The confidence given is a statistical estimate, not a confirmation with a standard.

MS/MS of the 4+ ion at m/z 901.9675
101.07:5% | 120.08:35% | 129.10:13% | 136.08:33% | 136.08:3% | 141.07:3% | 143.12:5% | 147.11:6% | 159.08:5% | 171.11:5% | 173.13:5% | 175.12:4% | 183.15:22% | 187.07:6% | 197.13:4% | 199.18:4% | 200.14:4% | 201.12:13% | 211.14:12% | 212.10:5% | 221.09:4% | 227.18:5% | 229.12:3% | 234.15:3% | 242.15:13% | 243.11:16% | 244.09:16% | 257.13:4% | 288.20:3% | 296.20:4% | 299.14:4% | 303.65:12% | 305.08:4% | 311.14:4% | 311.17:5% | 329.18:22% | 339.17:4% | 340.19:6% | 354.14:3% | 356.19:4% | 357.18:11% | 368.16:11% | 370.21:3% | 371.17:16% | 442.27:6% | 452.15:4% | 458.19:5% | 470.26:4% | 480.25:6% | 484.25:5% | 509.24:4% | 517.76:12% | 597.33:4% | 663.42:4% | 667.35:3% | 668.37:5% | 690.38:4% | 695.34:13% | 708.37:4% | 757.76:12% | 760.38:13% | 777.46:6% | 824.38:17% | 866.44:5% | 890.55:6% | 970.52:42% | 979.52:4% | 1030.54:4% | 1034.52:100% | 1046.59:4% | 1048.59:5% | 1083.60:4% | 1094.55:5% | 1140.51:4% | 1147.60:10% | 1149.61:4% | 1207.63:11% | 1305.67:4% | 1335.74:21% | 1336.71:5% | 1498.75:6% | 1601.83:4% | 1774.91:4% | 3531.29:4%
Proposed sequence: GEGILITSHGELQYYLSLLNQQLPIESQM(ox)VSK (90%)
PTMs: oxidation on M29; Elemental formula: C160H258N40O52S; Mass error: -2.4 ppm; Explained intensity: 54%; Backbone bonds with an ion: 15 of 31; Precursor neutral mass: 3603.841 Da; Order not fixed by the main ion series: G1-E2, I6-E11, Q13-Y14, Y15-L16, S17-Q22, P24-I25, S27-Q28, M29-V30
Peak identities: 147.11 y1, 234.15 y2, 480.25 y4, 695.34 y6, 824.38 y7, 1034.52 y9, 517.76 y9++, 1147.60 y10, 187.07 b2, 244.09 b3, 357.18 b4, 470.26 b5, 1094.55 b11, 1207.63 b12, 1498.75 b14, 1774.91 b16, 129.10 y1-H2O, 760.38 y7-CH4SO, 970.52 y9-CH4SO, 1083.60 y10-CH4SO, 339.17 b4-H2O, 159.08 a2, 329.18 a4, 442.27 a5, 340.19 PIE internal, 356.19 LNQ internal, 370.21 QQL internal, 371.17 NQQ internal, 484.25 LNQQ internal, 101.07 immonium Q, 136.08 immonium Y

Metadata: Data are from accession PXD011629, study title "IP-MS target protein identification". Recorded for this sample: material: SDS-PAGE gel band of immunoprecipitate; treatment: immunoprecipitation with monoclonal antibody; extract: antibody pull-down, in-gel digest. Proteolytic enzyme: trypsin. MS2 fragmentation method: HCD.